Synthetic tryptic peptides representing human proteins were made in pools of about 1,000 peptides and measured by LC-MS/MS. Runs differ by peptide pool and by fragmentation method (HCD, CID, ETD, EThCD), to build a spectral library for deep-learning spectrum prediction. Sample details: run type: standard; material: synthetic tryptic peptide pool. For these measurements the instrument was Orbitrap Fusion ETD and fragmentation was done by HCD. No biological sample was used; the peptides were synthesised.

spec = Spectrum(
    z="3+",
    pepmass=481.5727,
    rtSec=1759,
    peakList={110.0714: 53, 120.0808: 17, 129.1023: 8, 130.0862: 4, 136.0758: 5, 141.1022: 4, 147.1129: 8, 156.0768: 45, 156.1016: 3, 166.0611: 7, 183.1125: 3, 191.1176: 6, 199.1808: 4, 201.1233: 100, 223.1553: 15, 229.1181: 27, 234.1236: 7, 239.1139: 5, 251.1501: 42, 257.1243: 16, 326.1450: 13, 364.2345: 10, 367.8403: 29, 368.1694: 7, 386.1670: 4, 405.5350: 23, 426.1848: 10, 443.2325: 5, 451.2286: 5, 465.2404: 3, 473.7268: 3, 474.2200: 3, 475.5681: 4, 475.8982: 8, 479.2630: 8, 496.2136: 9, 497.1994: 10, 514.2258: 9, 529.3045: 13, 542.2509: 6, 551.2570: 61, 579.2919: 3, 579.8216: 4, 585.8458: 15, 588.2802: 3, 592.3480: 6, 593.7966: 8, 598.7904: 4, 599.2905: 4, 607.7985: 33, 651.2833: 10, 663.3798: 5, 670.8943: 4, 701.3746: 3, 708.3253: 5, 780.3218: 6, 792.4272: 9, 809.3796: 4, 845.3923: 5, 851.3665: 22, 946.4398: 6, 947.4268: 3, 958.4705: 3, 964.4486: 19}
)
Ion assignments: y1 (156.0768); y2 (257.1243); y3 (386.1670); y4 (514.2258); y5 (651.2833); y5++ (326.1450); y6 (780.3218); y7 (851.3665); y7++ (426.1848); y8 (964.4486); y9++ (551.2570); y9+++ (367.8403); y10++ (607.7985); y10+++ (405.5350); y11+++ (443.2325); b2 (229.1181); b4 (479.2630); b5 (592.3480); b6 (663.3798); b7 (792.4272); b8++ (465.2404); b10++ (593.7966); y2-H2O (239.1139); y4-H2O (496.2136); y4-NH3 (497.1994); y8-H2O (946.4398); y8-NH3 (947.4268); y8-H2O++ (473.7268); y9-H2O++ (542.2509); y10-H2O++ (598.7904); y10-NH3++ (599.2905); a2 (201.1233); parent-H2O+++ (475.5681); parent-NH3+++ (475.8982); int. LH-CO (223.1553); int. LH (251.1501); int. ILH (364.2345); int. HLAE (451.2286); imm(H) (110.0714); y9+++ isotope (368.1694); y8-H2O++ isotope (474.2200)
Candidate sequences: {"DILHLAEHQETH": 0.99}
Chemical formula: C62H95N19O21
Precursor mass error: +0.9 ppm
Bonds covered: 11 of 11
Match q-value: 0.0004
Precursor neutral mass: 1441.696 Da
Termini: one end was not made by the enzyme